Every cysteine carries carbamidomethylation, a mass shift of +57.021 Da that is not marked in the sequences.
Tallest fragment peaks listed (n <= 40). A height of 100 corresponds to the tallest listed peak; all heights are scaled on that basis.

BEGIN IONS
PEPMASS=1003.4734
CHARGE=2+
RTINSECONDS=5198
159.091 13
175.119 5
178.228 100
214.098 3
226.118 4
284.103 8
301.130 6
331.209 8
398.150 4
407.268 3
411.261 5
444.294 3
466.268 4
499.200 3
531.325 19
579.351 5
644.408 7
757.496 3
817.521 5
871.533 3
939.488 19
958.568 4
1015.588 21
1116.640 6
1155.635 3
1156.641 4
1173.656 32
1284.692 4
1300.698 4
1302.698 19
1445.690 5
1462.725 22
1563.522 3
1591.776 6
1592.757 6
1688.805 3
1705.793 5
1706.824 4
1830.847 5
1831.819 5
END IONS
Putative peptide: WNNECEGTGSNLISLGVR 99%
Theoretical neutral mass: 2004.9323 Da; Precursor mass error: -0.0 ppm; Explained intensity: 55%; Cleavages seen: 15 of 17; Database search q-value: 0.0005; Neutral mass: 2004.932 Da; Cleavage: one end was not made by the enzyme
Annotated peaks:
175.119 → y1
331.209 → y3
444.294 → y4
531.325 → y5
644.408 → y6
757.496 → y7
871.533 → y8
958.568 → y9
1015.588 → y10
1116.640 → y11
1173.656 → y12
1302.698 → y13
1462.725 → y14
1591.776 → y15
301.130 → b2
1831.819 → b17
1155.635 → y12-H2O
1156.641 → y12-NH3
1284.692 → y13-H2O
1445.690 → y14-NH3
1688.805 → y16-NH3
284.103 → b2-NH3
398.150 → b3-NH3
159.091 → immonium W

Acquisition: The sample is from Arabidopsis thaliana. The study asks whether the Arabidopsis histone chaperone ASF1 works with the HIRA (H3.3) or CAF-1 (H3.1) deposition pathway. Immunoprecipitation-mass spectrometry of tagged ASF1A and ASF1B from inflorescences identified interacting proteins, alongside genetic, chromatin and transcriptomic analyses of asf1 mutants. Sample conditions: strain: Col-0; method: IP-MS, 140 min gradient, Orbitrap. The digest was prepared with trypsin. Fragmentation | HCD.